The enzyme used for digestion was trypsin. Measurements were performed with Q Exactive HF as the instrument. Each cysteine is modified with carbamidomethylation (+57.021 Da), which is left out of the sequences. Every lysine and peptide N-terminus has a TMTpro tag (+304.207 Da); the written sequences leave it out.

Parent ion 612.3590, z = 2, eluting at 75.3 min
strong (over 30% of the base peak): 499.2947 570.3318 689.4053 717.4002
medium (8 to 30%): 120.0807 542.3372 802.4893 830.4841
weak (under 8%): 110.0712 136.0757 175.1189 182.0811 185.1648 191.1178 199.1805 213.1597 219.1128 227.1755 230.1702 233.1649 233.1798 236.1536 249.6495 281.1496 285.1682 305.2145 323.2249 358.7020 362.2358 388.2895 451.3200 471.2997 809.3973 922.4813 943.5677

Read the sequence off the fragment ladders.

The precursor ion (m/z 612.3590, charge 2+) has a neutral mass of 1222.703 Da.

Reading from the N-terminal end, the b series starts at a proton (1.007):
b1 362.2358: +361.2285 = G with the terminal +304.21
b2 499.2947: +137.0589 = H
b3 570.3318: +71.0371 = A
b4 717.4002: +147.0684 = F
b5 830.4841: +113.0839 = L/I
b6 943.5677: +113.0836 = L/I
Taking water and the last b ion from MH+ leaves 262.13 = tentatively V + Y, order unknown

Sequence with mass gaps: GHAFLL(262.13 Da). Each L may be isoleucine.

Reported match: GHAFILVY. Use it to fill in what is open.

VY weighs 262.132, for the gap of 262.13.
Whole peptide: calculated 1222.703 Da, measured 1222.703.

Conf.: firm, 99%
Labelled peaks:
* 570.3318 = b3
* 717.4002 = b4
* 499.2947 = b2
* 689.4053 = a4
* 830.4841 = b5
* 802.4893 = a5
* 120.0807 = Imm-F
* 542.3372 = a3
* 185.1648 = int LV-CO
* 110.0712 = Imm-H
* 362.2358 = b1
* 182.0811 = y1
* 943.5677 = b6
* 281.1496 = y2
* 305.2145 = intact tag
* 471.2997 = a2
* 136.0757 = Imm-Y
* 213.1597 = int LV
* 227.1755 = int IL
* 191.1178 = int AF-CO
* 219.1128 = int AF
* 199.1805 = int IL-CO